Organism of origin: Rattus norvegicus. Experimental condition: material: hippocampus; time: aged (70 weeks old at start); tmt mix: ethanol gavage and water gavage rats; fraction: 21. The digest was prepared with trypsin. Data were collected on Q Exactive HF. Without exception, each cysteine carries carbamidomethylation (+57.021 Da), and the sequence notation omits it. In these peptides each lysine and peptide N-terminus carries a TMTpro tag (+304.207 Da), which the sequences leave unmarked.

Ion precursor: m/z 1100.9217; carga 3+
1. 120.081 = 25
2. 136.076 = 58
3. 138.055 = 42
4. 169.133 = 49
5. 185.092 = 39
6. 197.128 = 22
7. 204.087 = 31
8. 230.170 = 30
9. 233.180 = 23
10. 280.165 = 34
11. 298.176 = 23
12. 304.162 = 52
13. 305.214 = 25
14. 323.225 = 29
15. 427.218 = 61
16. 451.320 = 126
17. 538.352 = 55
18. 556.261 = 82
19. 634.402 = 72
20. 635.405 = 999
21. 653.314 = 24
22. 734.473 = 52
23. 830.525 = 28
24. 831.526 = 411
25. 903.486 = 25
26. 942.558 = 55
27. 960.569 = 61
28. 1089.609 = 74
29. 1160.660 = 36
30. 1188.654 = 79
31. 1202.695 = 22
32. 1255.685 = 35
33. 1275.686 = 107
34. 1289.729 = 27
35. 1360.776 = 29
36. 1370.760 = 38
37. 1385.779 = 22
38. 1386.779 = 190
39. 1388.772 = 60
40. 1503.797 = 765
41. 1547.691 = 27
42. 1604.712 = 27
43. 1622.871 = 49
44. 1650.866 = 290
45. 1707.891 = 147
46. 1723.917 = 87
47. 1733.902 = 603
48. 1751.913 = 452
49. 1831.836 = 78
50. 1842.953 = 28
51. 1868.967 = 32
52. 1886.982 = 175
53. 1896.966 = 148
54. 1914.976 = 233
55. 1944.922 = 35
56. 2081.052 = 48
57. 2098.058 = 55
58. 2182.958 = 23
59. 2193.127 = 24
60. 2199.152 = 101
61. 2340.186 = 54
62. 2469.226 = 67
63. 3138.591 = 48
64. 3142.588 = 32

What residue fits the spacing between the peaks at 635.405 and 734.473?
They sit 99.068 apart, and that matches valine (V) (residue mass 99.068).

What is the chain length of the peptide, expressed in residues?
The peptide is 24 residues long.

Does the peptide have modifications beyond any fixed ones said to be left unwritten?
No modification to report.

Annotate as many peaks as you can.
120.08 -> imm. F | 136.08 -> imm. Y | 169.13 -> internal-PV-CO | 185.09 -> internal-PS | 197.13 -> internal-PV | 280.17 -> internal-PSL-H2O | 298.18 -> internal-PSL | 305.21 -> tag ion | 427.22 -> internal-PSLE | 451.32 -> y1 | 538.35 -> y2 | 556.26 -> internal-PSLEE | 635.41 -> y3 | 653.31 -> internal-PSLEEP | 734.47 -> y4 | 831.53 -> y5 | 903.49 -> b5 | 942.56 -> y6-H2O | 960.57 -> y6 | 1089.61 -> y7 | 1160.66 -> a8 | 1188.65 -> b8 | 1202.70 -> y8 | 1275.69 -> b9 | 1289.73 -> y9 | 1360.78 -> a10 | 1370.76 -> b10-H2O | 1386.78 -> y10 | 1388.77 -> b10 | 1503.80 -> b11 | 1622.87 -> a12 | 1650.87 -> b12 | 1723.92 -> a13 | 1733.90 -> b13-H2O | 1751.91 -> b13 | 1886.98 -> a14 | 1896.97 -> b14-H2O | 1914.98 -> b14 | 2081.05 -> b16-H2O

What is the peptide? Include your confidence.
- SRPEEVSVSLDFTYPSLEEPVPSK: 0.99

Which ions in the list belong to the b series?
b5, b8, b9, b10, b11, b12, b13 and b14.